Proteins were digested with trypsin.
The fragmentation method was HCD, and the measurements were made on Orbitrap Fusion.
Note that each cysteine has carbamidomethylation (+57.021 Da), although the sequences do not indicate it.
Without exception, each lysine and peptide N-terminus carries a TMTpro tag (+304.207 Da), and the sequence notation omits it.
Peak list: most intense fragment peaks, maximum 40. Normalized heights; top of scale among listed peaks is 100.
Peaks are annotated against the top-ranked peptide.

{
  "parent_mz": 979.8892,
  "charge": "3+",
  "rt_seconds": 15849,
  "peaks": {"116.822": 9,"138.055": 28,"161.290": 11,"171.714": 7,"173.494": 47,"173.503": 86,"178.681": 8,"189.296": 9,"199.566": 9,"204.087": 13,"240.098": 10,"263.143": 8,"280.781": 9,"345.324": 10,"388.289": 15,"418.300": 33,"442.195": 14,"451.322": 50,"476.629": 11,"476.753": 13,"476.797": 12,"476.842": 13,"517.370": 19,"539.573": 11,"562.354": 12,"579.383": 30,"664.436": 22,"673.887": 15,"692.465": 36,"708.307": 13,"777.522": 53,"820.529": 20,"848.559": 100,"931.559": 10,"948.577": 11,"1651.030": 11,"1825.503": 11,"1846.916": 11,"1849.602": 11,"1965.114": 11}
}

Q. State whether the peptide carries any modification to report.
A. None to report.

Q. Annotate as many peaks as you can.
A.
451.322 → y1 +K
579.383 → y2 +Q
692.465 → y3 +L
820.529 → y4 +Q
948.577 → y5 +Q
418.300 → b1 +I
517.370 → b2 +V
664.436 → b3 +F
777.522 → b4 +I
848.559 → b5 +A
562.354 → y2-17
931.559 → y5-17
442.195 → int. PTDQ

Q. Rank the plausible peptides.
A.
1) IVFIAPTDQGTQTEALQQLQK (high, 99%)

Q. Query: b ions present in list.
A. b1, b2, b3, b4 and b5.